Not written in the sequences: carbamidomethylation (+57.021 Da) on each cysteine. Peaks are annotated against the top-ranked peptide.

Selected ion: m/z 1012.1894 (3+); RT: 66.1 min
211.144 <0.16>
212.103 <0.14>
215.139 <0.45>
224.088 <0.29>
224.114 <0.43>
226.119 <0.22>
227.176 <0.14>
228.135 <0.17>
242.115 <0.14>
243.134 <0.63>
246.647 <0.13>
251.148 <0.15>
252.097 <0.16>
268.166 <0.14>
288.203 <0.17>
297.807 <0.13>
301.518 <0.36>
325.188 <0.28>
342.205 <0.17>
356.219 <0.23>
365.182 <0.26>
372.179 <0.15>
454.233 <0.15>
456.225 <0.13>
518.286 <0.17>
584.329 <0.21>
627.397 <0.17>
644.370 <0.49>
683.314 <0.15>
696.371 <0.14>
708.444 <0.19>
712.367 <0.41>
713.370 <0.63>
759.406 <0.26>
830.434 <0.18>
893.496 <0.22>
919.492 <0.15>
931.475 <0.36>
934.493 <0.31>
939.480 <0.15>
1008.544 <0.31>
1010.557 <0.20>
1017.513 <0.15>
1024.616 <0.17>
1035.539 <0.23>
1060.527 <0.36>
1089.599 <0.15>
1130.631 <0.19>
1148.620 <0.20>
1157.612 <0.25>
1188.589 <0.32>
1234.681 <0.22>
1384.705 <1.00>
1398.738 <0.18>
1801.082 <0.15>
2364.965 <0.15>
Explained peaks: 1384.705 -> y13 | 644.370 -> y6 | 931.475 -> y9 | 1060.527 -> y10 | 1188.589 -> y11 | 934.493 -> b9 | 325.188 -> internal PVQ | 759.406 -> y7 | 1035.539 -> b10 | 356.219 -> internal LLE | 1148.620 -> b11 | 1130.631 -> b11-H2O | 830.434 -> y8 | 288.203 -> y2 | 228.135 -> internal GVA | 518.286 -> b10^2 | 456.225 -> internal MPVQ
Interpretation: SPETAVHLVTLLEEMPVQETADGVAELR, probability 90%
PTMs: none | Formula: C131H216N34O46S | Precursor mass error: +4.4 ppm | Protein match: AAA family ATPase (OGH68_20025, A0ABY6I9A1) | Protein positions: 182-209 | Observed mass: 3033.546 Da | Order not fixed by the main ion series: S1-V9, L12-M15, P16-V17, G23-E26, L27-R28

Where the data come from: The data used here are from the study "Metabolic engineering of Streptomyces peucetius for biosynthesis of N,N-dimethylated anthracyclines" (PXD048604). The sample material stems from Streptomyces peucetius subsp. caesius. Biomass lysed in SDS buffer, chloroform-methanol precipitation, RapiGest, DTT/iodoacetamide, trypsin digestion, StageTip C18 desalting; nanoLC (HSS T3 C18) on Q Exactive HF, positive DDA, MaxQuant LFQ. Digested with trypsin. The spectra come from Q Exactive HF, and fragmentation was by HCD.